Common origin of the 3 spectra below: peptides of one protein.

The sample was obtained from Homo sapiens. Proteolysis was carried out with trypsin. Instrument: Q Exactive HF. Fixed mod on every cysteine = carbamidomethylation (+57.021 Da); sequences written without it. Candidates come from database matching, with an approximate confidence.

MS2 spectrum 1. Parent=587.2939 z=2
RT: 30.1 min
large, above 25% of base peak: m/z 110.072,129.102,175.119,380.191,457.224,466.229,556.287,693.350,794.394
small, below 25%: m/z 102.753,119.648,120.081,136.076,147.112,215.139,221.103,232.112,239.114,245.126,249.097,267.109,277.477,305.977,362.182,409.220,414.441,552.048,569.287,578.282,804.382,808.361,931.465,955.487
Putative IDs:
- LEHTHFFSR (confidence 0.99)
Annotated peaks:
175.119	y1
409.220	y3
556.287	y4
693.350	y5
794.394	y6
466.229	y7++
380.191	b3
245.126	y2-NH3
457.224	y7-H2O++
362.182	b3-H2O
215.139	a2
578.282	precursor-H2O++
221.103	int(HT-H2O)
239.114	int(HT)
249.097	int(EH-H2O)
267.109	int(EH)
110.072	Imm-H
120.081	Imm-F

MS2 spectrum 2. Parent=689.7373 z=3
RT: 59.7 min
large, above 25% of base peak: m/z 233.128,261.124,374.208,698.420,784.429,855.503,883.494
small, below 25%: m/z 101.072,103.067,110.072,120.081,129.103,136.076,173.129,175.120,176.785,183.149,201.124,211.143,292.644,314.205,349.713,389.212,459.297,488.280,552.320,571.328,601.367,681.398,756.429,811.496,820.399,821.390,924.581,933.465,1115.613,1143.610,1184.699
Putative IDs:
- TRIAEVGGVPYLLPLVNQK (confidence 0.99)
Annotated peaks:
389.212	y3
488.280	y4
601.367	y5
698.420	y6
349.713	y6++
811.496	y7
924.581	y8
1184.699	y10
784.429	b8
883.494	b9
1143.610	b11
129.103	y1-H2O
681.398	y6-NH3
756.429	a8
855.503	a9
1115.613	a11
183.149	int(LP-CO)
211.143	int(LP)
233.128	int(PY-CO)
261.124	int(PY)
374.208	int(PYL)
101.072	Imm-Q
136.076	Imm-Y

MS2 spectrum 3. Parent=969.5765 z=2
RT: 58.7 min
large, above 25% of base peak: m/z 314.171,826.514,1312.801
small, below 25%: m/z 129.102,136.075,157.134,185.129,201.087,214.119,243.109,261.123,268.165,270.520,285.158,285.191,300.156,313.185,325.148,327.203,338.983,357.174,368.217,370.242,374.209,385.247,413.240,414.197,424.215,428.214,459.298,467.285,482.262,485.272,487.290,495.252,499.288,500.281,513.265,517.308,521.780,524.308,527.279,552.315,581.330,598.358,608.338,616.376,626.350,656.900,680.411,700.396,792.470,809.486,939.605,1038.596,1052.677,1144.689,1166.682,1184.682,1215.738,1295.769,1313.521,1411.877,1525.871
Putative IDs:
- IAEVGGVPYLLPLVNQKK (confidence 0.99)
Annotated peaks:
517.308	y4
616.376	y5
826.514	y7
939.605	y8
1052.677	y9
1215.738	y10
1312.801	y11
656.900	y11++
1411.877	y12
185.129	b2
314.171	b3
413.240	b4
527.279	b6
626.350	b7
129.102	y1-H2O
500.281	y4-NH3
809.486	y7-NH3
1295.769	y11-NH3
608.338	b7-H2O
157.134	a2
499.288	a6
598.358	a7
201.087	int(AE)
214.119	int(VN)
243.109	int(NQ)
261.123	int(PY)
300.156	int(AEV)
313.185	int(VGGV)
327.203	int(LVN)
357.174	int(AEVG)
374.209	int(PYL)
487.290	int(PYLL)
552.315	int(PLVNQ)
680.411	int(PLVNQK)
136.075	Imm-Y

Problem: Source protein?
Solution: Ester hydrolase C11orf54 (C11orf54, Q9H0W9).

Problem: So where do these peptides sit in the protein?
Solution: TRIAEVGGVPYLLPLVNQK (57-75), IAEVGGVPYLLPLVNQKK (59-76), LEHTHFFSR (264-272).

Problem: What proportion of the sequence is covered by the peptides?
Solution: 29 of its 315 residues (9%).